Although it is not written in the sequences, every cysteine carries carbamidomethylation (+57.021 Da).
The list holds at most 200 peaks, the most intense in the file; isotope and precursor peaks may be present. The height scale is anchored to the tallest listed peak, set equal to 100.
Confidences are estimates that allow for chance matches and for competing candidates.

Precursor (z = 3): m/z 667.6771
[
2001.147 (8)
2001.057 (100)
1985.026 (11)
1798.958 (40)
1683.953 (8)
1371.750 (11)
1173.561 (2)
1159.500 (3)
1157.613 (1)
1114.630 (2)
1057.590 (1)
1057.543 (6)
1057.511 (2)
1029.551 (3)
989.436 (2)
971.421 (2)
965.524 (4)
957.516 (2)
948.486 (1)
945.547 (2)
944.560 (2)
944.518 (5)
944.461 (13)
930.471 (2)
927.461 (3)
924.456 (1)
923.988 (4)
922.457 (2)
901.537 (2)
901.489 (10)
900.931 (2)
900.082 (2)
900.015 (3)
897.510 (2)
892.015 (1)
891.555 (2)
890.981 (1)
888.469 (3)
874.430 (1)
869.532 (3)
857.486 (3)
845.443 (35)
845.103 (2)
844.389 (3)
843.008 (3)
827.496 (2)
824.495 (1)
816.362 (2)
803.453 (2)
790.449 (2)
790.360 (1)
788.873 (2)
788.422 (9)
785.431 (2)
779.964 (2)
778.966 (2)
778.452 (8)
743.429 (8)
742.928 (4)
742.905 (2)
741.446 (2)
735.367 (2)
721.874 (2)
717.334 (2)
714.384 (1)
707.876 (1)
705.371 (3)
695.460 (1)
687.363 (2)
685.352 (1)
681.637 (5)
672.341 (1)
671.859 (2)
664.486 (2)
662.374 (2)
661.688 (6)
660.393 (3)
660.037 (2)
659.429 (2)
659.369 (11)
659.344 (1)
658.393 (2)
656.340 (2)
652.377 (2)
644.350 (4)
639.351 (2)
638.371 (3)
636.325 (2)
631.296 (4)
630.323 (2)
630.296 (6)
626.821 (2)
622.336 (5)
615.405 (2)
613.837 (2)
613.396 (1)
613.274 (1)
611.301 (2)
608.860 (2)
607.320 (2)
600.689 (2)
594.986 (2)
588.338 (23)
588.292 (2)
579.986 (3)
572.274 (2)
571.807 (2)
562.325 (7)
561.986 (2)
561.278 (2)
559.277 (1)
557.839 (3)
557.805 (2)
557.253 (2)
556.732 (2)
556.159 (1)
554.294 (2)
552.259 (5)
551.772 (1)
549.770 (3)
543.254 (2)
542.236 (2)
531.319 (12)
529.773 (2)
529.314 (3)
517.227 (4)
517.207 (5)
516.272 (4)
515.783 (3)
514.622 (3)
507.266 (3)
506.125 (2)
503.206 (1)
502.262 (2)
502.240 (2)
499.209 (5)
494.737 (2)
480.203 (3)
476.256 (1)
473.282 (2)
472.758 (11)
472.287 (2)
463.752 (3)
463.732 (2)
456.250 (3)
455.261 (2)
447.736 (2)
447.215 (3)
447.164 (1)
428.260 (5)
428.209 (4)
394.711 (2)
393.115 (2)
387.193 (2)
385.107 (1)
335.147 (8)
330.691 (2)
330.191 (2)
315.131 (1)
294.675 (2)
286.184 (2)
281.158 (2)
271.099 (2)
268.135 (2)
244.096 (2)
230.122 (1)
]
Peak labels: 531.319 y4, 588.338 y5 +G, 294.675 y5 2+, 659.369 y6 +A, 330.191 y6 2+, 788.422 y7 +E, 394.711 y7 2+, 845.443 y8 +G, 944.518 y9 +V, 472.758 y9 2+, 1057.590 y10 +I, 1114.630 y11 +G, 557.805 y11 2+, 622.336 y12 2+ +E, 1371.750 y13 +K, 742.928 y14 2+ +L, 778.452 y15 2+ +A, 1683.953 y16 +Q, 561.986 y16 3+, 1798.958 y17 +D, 965.524 y18 2+ +M, 517.207 b5, 630.296 b6 +L, 944.461 b9 +KEG, 1057.543 b10 +I, 607.320 b12 2+ +VG, 286.184 y2-NH3, 927.461 y9-NH3, 463.752 y9-H2O 2+, 890.981 y17-H2O 2+, 499.209 b5-H2O, 613.274 b6-NH3, 463.732 b9-H2O 2+, 1029.551 a10, 661.688 p-H2O 3+, 2001.057 p, 315.131 DQA internal, 631.296 b6 isotope
Likeliest peptide: AMDQALKEGIVGEAGPMKR, probability 99%
PTMs: none; Formula: C84H145N25O27S2; Calculated monoisotopic mass: 2000.0183 Da; Share of listed intensity explained: 54%; Backbone bonds with an ion: 15 of 18; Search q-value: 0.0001; Observed mass: 2000.009 Da

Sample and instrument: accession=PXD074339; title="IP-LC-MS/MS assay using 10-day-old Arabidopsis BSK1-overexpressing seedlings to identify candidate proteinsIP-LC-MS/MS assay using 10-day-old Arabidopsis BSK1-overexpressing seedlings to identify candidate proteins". Sampled organism(s): Arabidopsis thaliana. Recorded for this sample: material: seedlings; time: 10 days; extract: anti-GFP immunoprecipitation. Digestion enzyme: trypsin. Spectra were recorded on timsTOF Pro using CID fragmentation.